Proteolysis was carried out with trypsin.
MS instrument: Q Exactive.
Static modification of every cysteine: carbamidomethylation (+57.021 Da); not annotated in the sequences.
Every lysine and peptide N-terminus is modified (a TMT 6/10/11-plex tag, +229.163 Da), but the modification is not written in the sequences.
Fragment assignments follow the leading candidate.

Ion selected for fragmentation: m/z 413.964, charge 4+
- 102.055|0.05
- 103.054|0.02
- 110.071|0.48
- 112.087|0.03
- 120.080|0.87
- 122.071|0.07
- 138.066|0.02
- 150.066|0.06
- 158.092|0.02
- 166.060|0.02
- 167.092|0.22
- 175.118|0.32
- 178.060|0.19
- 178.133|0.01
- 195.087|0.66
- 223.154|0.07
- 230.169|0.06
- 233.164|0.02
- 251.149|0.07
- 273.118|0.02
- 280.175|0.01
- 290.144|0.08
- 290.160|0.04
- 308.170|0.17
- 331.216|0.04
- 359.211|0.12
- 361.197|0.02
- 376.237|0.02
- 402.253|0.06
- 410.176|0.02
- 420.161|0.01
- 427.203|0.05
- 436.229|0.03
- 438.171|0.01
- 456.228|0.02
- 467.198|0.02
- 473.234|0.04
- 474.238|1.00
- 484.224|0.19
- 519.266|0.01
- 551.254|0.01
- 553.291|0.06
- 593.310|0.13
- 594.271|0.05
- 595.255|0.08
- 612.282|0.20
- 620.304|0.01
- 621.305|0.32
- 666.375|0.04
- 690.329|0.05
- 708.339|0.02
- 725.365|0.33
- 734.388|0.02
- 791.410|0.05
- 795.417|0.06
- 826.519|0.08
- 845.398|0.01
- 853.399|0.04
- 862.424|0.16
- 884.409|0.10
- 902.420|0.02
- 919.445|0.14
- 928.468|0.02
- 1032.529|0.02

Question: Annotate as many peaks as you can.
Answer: 175.12 y1 +R, 290.14 y2 +D, 427.20 y3 +H, 484.22 y4 +G, 612.28 y5 +Q, 725.37 y6 +L, 862.42 y7 +H, 919.45 y8 +G, 1032.53 y9 +I, 359.21 b1 +E, 474.24 b2 +D, 621.31 b3 +F, 734.39 b4 +I, 791.41 b5 +G, 928.47 b6 +H, 158.09 y1-NH3, 273.12 y2-NH3, 410.18 y3-NH3, 467.20 y4-NH3, 594.27 y5-H2O, 595.26 y5-NH3, 708.34 y6-NH3, 845.40 y7-NH3, 902.42 y8-NH3, 456.23 b2-H2O, 331.22 a1, 593.31 a3, 167.09 int(GH-CO), 195.09 int(GH), 223.15 int(HL-CO), 251.15 int(HL), 308.17 int(IGH), 436.23 int(GHLQ), 438.17 int(QGHD), 102.06 immonium E, 110.07 immonium H, 112.09 immonium R-NH3, 120.08 immonium F, 230.17 tag ion

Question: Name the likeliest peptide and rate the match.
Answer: EDFIGHLQGHDR (confidence 0.99)